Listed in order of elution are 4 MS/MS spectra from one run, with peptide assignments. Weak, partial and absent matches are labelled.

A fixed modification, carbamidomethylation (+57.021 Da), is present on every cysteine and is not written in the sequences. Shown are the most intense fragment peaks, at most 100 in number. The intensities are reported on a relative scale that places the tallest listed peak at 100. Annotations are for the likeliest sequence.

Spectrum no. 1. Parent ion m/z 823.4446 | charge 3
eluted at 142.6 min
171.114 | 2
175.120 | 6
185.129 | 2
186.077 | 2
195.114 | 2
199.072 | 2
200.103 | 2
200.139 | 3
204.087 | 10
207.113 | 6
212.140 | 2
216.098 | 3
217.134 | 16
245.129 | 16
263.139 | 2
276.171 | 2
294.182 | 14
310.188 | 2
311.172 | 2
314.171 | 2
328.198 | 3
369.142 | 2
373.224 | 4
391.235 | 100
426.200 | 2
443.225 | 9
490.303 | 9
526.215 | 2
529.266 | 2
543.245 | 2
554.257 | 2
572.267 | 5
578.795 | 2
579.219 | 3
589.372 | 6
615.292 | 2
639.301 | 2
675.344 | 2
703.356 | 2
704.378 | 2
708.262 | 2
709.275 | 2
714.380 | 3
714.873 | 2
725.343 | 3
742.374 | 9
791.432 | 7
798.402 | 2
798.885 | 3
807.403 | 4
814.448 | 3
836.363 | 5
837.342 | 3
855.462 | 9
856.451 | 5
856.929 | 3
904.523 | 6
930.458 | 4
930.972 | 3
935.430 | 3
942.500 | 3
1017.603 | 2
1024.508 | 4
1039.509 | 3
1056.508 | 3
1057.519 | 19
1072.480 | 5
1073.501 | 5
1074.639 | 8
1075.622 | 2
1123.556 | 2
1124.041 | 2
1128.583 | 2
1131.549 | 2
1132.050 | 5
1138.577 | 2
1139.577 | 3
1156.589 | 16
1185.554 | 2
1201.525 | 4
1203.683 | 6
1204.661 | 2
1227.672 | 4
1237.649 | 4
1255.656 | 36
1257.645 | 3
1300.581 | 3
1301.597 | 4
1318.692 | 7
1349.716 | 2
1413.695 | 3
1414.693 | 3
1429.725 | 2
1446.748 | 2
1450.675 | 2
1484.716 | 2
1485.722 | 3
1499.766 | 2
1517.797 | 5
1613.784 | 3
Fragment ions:
mz,ion
391.24,y3
294.18,y2
443.23,int. KAQD
490.30,y4
1318.69,y12
791.43,y7
589.37,y5
904.52,y8
1517.80,y14
373.22,y3-H2O
814.45,y15-H2O²⁺
328.20,int. KAQ
1499.77,y14-H2O
1446.75,y13
1429.73,y13-NH3
276.17,y2-H2O
314.17,int. DVV
1017.60,y9
714.87,y13-H2O²⁺
Match: [Carbamyl]-RSHSLAKKAQDEGLLSDVVPFK 99%
Share of listed intensity explained: 36%; Backbone bonds with an ion: 10 of 21; Neutral mass: 2467.312 Da

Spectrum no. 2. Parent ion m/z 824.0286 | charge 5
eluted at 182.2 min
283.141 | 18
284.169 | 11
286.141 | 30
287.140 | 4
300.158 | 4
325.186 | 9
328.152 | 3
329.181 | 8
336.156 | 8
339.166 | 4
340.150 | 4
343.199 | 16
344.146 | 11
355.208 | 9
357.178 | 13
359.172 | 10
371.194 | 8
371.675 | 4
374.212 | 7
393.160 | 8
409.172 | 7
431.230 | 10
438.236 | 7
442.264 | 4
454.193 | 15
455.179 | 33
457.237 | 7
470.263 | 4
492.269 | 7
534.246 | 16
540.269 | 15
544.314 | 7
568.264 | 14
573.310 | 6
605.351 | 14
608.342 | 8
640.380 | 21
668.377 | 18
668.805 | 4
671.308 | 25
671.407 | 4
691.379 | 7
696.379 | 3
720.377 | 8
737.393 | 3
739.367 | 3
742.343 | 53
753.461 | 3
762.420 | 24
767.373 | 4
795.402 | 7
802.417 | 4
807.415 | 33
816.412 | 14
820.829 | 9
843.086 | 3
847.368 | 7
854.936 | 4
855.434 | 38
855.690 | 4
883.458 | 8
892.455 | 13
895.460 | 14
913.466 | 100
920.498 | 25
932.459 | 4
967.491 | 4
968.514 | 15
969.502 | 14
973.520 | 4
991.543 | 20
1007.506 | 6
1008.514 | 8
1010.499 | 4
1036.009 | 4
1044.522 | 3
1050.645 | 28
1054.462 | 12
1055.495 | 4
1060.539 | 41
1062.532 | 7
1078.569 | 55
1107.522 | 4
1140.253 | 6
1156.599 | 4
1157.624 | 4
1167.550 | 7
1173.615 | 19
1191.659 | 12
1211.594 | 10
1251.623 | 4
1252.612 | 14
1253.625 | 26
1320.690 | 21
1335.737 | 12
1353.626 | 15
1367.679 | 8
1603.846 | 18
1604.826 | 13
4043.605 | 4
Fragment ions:
mz,ion
1078.57,y10
1060.54,y10-H2O
807.42,b8
286.14,int. VAD
920.50,y8
1320.69,y25²⁺
991.54,y9
1173.62,y11-H2O
283.14,int. PNA
343.20,int. ALSA
605.35,y5
1604.83,y15
357.18,int. VADA
1191.66,y11
284.17,y2
355.21,y3
720.38,y6
329.18,int. LTN
371.19,int. ADAL
1062.53,y20-H2O²⁺
492.27,y4
374.21,b11³⁺
973.52,y9-H2O
1036.01,y19²⁺
967.49,y18²⁺
300.16,int. DAL
843.09,y24³⁺
737.39,y14²⁺
Match: [Acetyl]-GSAQVKGHGKKVADALTNAVAHVDDMPNALSALSDLHAHK 85%; else something else 15%
Share of listed intensity explained: 33%; Backbone bonds with an ion: 17 of 39; Neutral mass: 4115.107 Da

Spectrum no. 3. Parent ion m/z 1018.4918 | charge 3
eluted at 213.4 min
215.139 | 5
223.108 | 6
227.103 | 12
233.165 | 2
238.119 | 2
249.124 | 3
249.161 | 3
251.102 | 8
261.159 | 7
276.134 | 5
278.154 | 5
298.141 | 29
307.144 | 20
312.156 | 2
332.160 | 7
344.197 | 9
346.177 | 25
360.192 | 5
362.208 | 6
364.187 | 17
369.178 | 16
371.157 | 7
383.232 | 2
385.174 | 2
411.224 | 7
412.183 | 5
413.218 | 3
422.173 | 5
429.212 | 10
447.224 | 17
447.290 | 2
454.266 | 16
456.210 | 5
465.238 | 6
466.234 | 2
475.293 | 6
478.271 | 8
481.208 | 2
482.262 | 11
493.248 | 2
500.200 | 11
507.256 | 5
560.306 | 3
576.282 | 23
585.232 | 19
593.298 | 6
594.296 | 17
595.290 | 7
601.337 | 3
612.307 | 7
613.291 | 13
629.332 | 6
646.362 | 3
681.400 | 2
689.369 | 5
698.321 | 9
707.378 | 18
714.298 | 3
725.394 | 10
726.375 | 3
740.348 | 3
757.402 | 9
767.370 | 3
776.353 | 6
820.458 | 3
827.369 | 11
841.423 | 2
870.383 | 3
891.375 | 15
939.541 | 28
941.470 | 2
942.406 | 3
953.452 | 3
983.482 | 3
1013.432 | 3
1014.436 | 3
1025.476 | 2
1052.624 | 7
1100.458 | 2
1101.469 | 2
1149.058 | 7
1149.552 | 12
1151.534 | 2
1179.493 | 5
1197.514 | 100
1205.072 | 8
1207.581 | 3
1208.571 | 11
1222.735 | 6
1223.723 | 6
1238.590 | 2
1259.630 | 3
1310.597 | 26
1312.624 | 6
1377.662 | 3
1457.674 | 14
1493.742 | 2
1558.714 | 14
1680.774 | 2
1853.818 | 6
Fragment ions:
mz,ion
1197.51,y10
1310.60,y11
346.18,int. ISY-H2O
307.14,y2
585.23,y4
364.19,int. ISY
1457.67,y12
1558.71,y13
500.20,int. PSADE
827.37,y6
698.32,y5
344.20,int. LTF-H2O
371.16,int. PSAD
362.21,int. LTF
475.29,int. LTFL
465.24,int. SYLT
422.17,y3
1179.49,y10-H2O
942.41,y7
1014.44,y8+i
1013.43,y8
1101.47,y9+i
1100.46,y9
Match: [Acetyl]-KSDHSFFKISYLTFLPSADEIYDCK 99%
Share of listed intensity explained: 39%; Backbone bonds with an ion: 12 of 24; Neutral mass: 3052.454 Da

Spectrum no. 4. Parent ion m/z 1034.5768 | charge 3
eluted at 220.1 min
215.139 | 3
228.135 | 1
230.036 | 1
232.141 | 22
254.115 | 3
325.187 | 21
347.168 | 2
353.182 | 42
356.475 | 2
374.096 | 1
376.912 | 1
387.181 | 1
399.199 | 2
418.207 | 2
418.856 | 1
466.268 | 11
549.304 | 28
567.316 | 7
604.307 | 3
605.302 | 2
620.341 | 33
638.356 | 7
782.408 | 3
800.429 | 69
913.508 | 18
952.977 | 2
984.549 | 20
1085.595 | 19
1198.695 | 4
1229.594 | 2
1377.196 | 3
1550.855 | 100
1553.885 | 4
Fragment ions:
mz,ion
1550.86,y16-H2O
800.43,y8
232.14,y2
984.55,y10
1085.60,y11
913.51,y9
215.14,int. LT
604.31,y6
254.12,b2-NH3
418.21,y4
347.17,y3
Match: [Carbamyl]-NISIHKDEIGKVRVN[Deamidated]GVLTALPVSVADGR 80%; else [Carbamyl]-N[Deamidated]ISIHKDEIGKVRVNGVLTALPVSVADGR 5%; else something else 15%
The doubt is over which residue is modified.
Neutral mass: 3100.709 Da

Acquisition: Origin (species): Homo sapiens. Experimental condition: material: colon mucosa biopsy; clinical group: rheumatoid arthritis, gastrointestinal healthy; method: label-free LC-MS/MS, Q Exactive Plus, positive DDA. Method used for fragmentation: HCD.